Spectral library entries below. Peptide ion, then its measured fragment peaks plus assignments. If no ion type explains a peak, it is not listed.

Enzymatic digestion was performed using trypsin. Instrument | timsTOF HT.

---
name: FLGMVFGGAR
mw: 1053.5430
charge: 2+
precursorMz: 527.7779
mass_to_charge: [233.163, 318.185, 449.219, 507.267, 606.341, 737.379, 794.400, 907.466]
abundance: [663, 272, 156, 181, 425, 188, 1000, 156]
label: ["a_2", "b_3", "b_4", "y_5", "y_6", "y_7", "y_8", "y_9"]
Assignment confidence: 0.99

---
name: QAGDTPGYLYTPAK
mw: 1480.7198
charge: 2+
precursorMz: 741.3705
mass_to_charge: [315.204, 354.140, 355.125, 372.157, 416.256, 456.172, 473.199, 579.316, 677.329, 692.401, 695.339, 773.318, 886.399, 912.484, 1009.536, 1110.582, 1149.525, 1282.628, 1481.730]
abundance: [123, 73, 38, 56, 91, 171, 106, 66, 34, 56, 54, 45, 46, 88, 702, 196, 38, 111, 1000]
label: ["y_3", "b_4-18", "b_4-17", "b_4", "y_4", "b_5-17", "b_5", "y_5", "y_13(2+)", "y_6", "internal PGYLYT", "b_8-17", "b_9-17", "y_8", "y_9", "y_10", "b_11-18", "y_12", "parent"]
Assignment confidence: 0.99

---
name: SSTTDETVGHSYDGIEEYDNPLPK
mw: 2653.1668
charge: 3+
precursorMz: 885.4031
mass_to_charge: [359.157, 454.301, 492.192, 552.765, 553.270, 568.343, 683.372, 690.783, 695.333, 719.298, 722.288, 846.434, 880.396, 917.423, 917.920, 975.485, 1104.522, 1217.607, 1274.618, 1437.581, 1532.659, 1550.663, 1651.704, 1679.712, 1808.747, 1932.911, 1953.816, 1971.821, 2033.946, 2086.849, 2162.997, 2278.019, 2379.059, 2392.987, 2411.019, 2462.096, 2480.110, 2654.185]
abundance: [11, 33, 13, 12, 13, 31, 55, 13, 16, 33, 13, 80, 25, 16, 34, 37, 57, 13, 15, 60, 28, 67, 14, 114, 79, 21, 10, 26, 13, 31, 27, 37, 47, 17, 97, 23, 57, 1000]
label: ["b_4-18", "y_4", "b_5", "y_9(2+)", "y_9(2+)+i", "y_5", "y_6", "b_13(2+)", "y_12(2+)", "b_14(2+)", "b_7", "y_7", "y_15-17(2+)", "y_16(2+)", "y_16(2+)+i", "y_8", "y_9", "y_10", "y_11", "b_14", "b_15-18", "b_15", "a_16", "b_16", "b_17", "y_17", "b_18-18", "b_18", "y_18", "b_19", "y_19", "y_20", "y_21", "b_22-18", "b_22", "y_22-18", "y_22", "parent"]
Assignment confidence: 0.99